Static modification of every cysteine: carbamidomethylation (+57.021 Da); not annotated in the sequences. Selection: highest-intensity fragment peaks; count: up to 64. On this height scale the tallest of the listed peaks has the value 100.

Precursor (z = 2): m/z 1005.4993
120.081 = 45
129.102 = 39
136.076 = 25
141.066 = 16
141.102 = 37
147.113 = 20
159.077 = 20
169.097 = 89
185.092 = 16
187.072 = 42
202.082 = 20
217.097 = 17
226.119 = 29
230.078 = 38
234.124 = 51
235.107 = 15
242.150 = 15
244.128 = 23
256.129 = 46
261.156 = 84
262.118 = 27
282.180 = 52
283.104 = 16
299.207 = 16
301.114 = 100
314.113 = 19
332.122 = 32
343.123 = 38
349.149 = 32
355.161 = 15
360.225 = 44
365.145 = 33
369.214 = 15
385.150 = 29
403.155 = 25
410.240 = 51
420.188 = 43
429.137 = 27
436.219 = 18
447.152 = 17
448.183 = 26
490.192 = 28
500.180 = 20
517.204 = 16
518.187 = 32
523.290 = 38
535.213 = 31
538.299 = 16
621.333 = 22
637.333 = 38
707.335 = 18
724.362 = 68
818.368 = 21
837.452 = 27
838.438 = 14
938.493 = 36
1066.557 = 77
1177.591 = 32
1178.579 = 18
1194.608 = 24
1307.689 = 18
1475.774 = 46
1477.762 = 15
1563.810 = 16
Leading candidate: ADNFSPALQGATLSNYVNK
ID confidence: 99%
Molecular formula: C88H136N24O30; Monoisotopic mass: 2008.9854 Da; Matched intensity: 79%; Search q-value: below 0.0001; Source protein: Protease (degQ, B4EXL6); Position in protein: 373-391; Protein's organism: Proteus mirabilis; Residues the ladder does not order: A1-D2, P6-A7, G10-A11
Labelled peaks: b3 = 301.114 | int PA = 169.097 | y2 = 261.156 | y10 = 1066.557 | y6 = 724.362 | int PAL = 282.180 | int NF-CO = 234.124 | int PALQ = 410.240 | int SPA = 256.129 | y14 = 1475.774 | Imm-F = 120.081 | y3 = 360.225 | a4 = 420.188 | b2 = 187.072 | y1-H2O = 129.102 | y4 = 523.290 | int DN = 230.078 | y5 = 637.333 | int PA-CO = 141.102 | y8 = 938.493 | int SNY = 365.145 | y11-NH3 = 1177.591 | b5-NH3 = 518.187 | int NFS = 349.149 | b5 = 535.213 | y7 = 837.452 | int NF = 262.118 | b4 = 448.183 | Imm-Y = 136.076 | y11 = 1194.608 | y2-NH3 = 244.128 | y1 = 147.113 | int SN = 202.082 | a2 = 159.077 | y12 = 1307.689 | y6-NH3 = 707.335 | int FS-H2O = 217.097 | b3-H2O = 283.104 | int SP = 185.092 | b5-H2O = 517.204 | int PALQGA = 538.299 | int FS = 235.107 | int SPAL = 369.214 | int LQ = 242.150

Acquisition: Organisms in this study: Candida albicans and Proteus mirabilis HI4320. Sample conditions: strain: HI4320; medium: KBM cell culture medium; treatment: none (unconditioned medium); time: 5 h. Proteins were digested with trypsin. Run on Q Exactive HF.